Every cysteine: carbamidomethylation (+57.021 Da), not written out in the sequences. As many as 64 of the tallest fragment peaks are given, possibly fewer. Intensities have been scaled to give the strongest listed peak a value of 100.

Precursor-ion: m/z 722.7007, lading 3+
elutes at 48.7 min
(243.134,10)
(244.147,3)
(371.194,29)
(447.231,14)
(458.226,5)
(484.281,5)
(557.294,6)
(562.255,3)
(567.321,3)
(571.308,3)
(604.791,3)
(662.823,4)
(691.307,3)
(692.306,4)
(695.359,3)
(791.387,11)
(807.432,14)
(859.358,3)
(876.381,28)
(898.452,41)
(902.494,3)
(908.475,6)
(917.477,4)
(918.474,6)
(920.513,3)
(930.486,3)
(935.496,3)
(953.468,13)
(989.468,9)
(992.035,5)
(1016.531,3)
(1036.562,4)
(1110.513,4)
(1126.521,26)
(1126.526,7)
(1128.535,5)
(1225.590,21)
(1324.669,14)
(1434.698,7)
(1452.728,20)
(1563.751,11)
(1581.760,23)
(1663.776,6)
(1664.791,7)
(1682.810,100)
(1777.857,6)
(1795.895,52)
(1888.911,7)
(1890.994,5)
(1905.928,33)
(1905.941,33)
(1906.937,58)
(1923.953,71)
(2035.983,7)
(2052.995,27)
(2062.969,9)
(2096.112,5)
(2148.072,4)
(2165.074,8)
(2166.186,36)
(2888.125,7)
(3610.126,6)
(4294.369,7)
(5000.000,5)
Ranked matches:
* LEQITEQVVHIGQEDSANR (confidence 99%)
Mods: none
Elemental formula: C90H148N28O34
Theoretical neutral mass: 2165.0713 Da
Backbone bonds with an ion: 14 of 18
From protein: Uncharacterized protein (EDS130_LOCUS27385, A0A814DW23)
Stretches of unproven order: G12-Q13, S16-R19
Assignments:
243.134  b2
371.194  b3
447.231  y4
458.226  int(TEQV)
484.281  b4
562.255  y5
567.321  b5-H2O
604.791  y11-NH3++
691.307  y6
791.387  y14++
859.358  y8-NH3
876.381  y8
898.452  y16++
953.468  y17-H2O++
989.468  y9
1126.526  y10
1225.590  y11
1324.669  y12
1434.698  y13-H2O
1452.728  y13
1563.751  y14-H2O
1581.760  y14
1664.791  y15-H2O
1682.810  y15
1795.895  y16
1905.941  y17-H2O
1906.937  y17-NH3
1923.953  y17
2035.983  y18-NH3
2052.995  y18

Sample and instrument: Origin (species): Adineta vaga. The sample: material: whole animal soluble protein extract. Enzyme used for proteolysis: trypsin. These spectra were measured on timsTOF Pro.